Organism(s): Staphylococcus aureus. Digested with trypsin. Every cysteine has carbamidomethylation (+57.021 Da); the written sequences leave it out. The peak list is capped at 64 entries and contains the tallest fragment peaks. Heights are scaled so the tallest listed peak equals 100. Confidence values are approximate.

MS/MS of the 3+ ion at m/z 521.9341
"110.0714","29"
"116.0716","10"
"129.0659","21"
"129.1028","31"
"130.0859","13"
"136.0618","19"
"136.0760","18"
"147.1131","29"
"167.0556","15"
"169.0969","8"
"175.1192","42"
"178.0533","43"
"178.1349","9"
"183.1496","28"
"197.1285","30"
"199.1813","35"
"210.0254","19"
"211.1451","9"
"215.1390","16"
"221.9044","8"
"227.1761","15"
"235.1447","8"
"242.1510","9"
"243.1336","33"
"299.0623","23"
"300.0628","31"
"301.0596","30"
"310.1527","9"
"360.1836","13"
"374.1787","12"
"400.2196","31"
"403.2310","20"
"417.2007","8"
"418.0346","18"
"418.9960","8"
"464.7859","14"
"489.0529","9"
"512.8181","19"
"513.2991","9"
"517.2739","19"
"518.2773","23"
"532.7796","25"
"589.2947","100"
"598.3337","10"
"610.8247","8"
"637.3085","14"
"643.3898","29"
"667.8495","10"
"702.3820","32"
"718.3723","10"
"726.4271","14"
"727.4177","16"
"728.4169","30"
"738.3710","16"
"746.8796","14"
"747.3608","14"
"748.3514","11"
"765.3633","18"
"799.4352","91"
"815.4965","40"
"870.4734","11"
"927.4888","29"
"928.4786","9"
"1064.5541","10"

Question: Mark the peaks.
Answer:
175.1192  y(1) +R
403.2310  y(3) +VE
589.2947  y(5) +GE
702.3820  y(6) +L
799.4352  y(7) +P
400.2196  y(7) 2+
870.4734  y(8) +A
927.4888  y(9) +G
1064.5541  y(10) +H
532.7796  y(10) 2+
610.8247  y(12) 2+ +GV
667.8495  y(13) 2+ +N
718.3723  y(14) 2+ +T
746.8796  y(15) 2+ +G
129.0659  b(2) +AG
637.3085  b(7)
765.3633  b(9) +GA
738.3710  y(15)-NH3 2+
310.1527  b(7)-H2O 2+
747.3608  b(9)-H2O
374.1787  b(9)-H2O 2+
169.0969  internal AP
183.1496  internal PL-CO
211.1451  internal PL
110.0714  imm H

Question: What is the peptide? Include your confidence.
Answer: AGTNGVHGAPLGEVER
Reliability: very high